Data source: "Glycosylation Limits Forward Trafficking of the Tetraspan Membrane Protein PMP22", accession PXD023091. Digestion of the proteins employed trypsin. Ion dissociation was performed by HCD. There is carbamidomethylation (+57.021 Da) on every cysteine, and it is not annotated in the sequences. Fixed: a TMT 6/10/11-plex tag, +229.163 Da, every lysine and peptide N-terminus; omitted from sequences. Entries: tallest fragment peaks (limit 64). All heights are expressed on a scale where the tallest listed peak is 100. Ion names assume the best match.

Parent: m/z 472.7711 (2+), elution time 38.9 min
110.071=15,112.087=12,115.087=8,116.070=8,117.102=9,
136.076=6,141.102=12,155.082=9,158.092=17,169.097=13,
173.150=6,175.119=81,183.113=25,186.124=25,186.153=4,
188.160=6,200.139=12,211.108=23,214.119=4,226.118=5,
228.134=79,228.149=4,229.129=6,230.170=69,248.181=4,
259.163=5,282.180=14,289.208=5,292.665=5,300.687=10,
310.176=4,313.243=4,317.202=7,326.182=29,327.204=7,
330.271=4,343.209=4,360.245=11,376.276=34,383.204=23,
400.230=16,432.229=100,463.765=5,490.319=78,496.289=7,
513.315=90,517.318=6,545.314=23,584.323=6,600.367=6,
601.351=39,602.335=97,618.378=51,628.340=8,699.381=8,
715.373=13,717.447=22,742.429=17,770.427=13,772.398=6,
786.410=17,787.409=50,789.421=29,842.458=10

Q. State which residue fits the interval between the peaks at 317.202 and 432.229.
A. A residue mass of 115.027, that of aspartate (D), matches the observed gap of 115.027.

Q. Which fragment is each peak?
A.
m/z 175.12: y1
m/z 343.21: y3
m/z 400.23: y4
m/z 513.32: y5
m/z 628.34: y6
m/z 317.20: b1
m/z 432.23: b2
m/z 545.31: b3
m/z 602.34: b4
m/z 699.38: b5
m/z 770.43: b6
m/z 158.09: y1-17
m/z 229.13: y2-17
m/z 326.18: y3-17
m/z 383.20: y4-17
m/z 496.29: y5-17
m/z 584.32: b4-18
m/z 289.21: a1
m/z 517.32: a3
m/z 742.43: a6
m/z 463.77: prec-18(2+)
m/z 141.10: int(PA-28)
m/z 155.08: int(GP)
m/z 169.10: int(PA)
m/z 226.12: int(GPA)
m/z 112.09: R-17 immonium
m/z 230.17: tag ion

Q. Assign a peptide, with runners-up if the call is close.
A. {"SDIGPAR": 0.99}

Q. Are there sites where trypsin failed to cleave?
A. Zero missed sites.

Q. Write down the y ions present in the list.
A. y1, y3, y4, y5 and y6.

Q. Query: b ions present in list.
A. b1, b2, b3, b4, b5 and b6.

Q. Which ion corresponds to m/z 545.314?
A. At m/z 545.314: b3, corresponding to the first 3 residues (SDI), charge 1+.